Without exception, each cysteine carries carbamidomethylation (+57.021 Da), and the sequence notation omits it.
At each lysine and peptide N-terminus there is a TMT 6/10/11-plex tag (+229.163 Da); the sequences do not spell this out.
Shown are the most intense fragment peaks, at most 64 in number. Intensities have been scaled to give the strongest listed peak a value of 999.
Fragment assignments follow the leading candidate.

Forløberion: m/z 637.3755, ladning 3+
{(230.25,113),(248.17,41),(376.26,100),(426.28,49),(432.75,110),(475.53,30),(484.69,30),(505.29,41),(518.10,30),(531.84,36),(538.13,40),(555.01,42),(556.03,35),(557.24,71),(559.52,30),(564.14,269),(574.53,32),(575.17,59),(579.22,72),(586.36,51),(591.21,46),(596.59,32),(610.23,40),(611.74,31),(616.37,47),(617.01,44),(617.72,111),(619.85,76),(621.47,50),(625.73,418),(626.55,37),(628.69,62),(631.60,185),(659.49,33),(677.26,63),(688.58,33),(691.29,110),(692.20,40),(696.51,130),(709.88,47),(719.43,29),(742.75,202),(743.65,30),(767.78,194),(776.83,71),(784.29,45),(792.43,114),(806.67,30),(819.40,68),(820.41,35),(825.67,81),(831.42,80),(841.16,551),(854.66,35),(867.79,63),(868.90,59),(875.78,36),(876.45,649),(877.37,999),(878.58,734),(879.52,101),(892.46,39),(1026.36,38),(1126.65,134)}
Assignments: y1+ at 376.26 | b2+ at 426.28 | b6-NH3++ or b6-H2O++ at 432.75 | y2+ at 505.29 | b3+ at 557.24 | y7++ at 564.14 | precursor-H2O+++ at 631.60 | y9++ at 677.26 | y3+ at 691.29 | y3+ M+1 at 692.20 | y10++ at 742.75 | b11++ at 767.78 | y11++ at 792.43 | y4+ at 819.40 | y4+ M+1 at 820.41 | y7+ at 1126.65
Call: PVMARPPLQWEK [99%]
Modifications: only the fixed ones
Elemental formula: C83[13C]8H146N20[15N]2O20S
Precursor mass error: +1.7 ppm
Share of listed intensity explained: 24%
Bond coverage: 8 of 11
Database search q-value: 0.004
Neutral mass: 1909.105 Da

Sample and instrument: The sample under study is from Homo sapiens. Sample details: material: cells (streptavidin-enriched proximity-labeled proteins); genotype: doxycycline-inducible AT1R-APEX overexpression; extract: biotin-streptavidin enrichment; method: TMT multiplexed labeling, Orbitrap. Digest: trypsin. The method of fragmentation was CID. The fragment scans are low resolution (about ±0.5 m/z).